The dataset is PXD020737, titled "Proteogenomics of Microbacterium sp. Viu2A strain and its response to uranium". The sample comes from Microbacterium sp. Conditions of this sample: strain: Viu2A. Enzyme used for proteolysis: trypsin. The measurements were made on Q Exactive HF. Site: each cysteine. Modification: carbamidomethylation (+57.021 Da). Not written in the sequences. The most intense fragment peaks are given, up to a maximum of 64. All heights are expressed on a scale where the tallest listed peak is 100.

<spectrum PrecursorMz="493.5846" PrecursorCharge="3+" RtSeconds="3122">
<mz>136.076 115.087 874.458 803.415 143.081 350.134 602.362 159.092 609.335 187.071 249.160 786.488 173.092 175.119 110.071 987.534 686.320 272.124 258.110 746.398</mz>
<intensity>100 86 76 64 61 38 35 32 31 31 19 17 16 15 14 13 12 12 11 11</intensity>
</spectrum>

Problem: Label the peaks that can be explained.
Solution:
- y1, 175.119
- y5, 609.335
- y6, 746.398
- y7, 803.415
- y8, 874.458
- y9, 987.534
- b2, 143.081
- a2, 115.087
- GE internal, 187.071
- AGE internal, 258.110
- GEY internal, 350.134
- immonium H, 110.071
- immonium Y, 136.076

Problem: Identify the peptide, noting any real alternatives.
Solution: {"AAGEYLAGHTSFVR": 0.99}

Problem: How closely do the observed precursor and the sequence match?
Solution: The error is +0.4 ppm, given a calculated m/z of 493.5844.